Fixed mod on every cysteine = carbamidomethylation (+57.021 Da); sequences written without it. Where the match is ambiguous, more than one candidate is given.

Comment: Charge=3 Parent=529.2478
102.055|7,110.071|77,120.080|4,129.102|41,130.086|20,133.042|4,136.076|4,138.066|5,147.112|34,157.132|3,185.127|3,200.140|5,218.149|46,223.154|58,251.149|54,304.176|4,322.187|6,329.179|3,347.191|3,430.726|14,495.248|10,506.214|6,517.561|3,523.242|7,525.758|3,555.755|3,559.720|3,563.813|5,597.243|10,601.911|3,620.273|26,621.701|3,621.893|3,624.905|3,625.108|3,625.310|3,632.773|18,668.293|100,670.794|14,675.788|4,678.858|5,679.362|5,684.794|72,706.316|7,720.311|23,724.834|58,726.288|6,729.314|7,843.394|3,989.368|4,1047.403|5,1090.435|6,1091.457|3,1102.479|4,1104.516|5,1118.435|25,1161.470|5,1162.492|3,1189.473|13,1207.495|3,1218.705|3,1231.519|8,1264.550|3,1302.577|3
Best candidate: HLACDEERVEEAK
Match confidence: 99%
Also possible: none found
Theoretical neutral mass: 1584.7202 Da | Share of listed intensity explained: 81% | Bond coverage: 11 of 12 | Protein: 26S proteasome non-ATPase regulatory subunit 10 (PSMD10, O75832) | Residues: 177-189
Fragment annotation:
147.112	y1
218.149	y2
347.191	y3
430.726	y7++
495.248	y8++
1104.516	y9
1264.550	y10
632.773	y10++
668.293	y11++
724.834	y12++
251.149	b2
322.187	b3
597.243	b5
726.288	b6
506.214	b8++
555.755	b9++
620.273	b10++
684.794	b11++
720.311	b12++
129.102	y1-H2O
130.086	y1-NH3
200.140	y2-H2O
329.179	y3-H2O
304.176	b3-H2O
675.788	b11-H2O++
223.154	a2
523.242	p-H2O+++
157.132	int. LA-CO
185.127	int. LA
102.055	Imm-E
110.071	Imm-H
133.042	Imm-C(cam)

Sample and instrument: Sample source (organism): Homo sapiens. The experiment used HCD for fragmentation.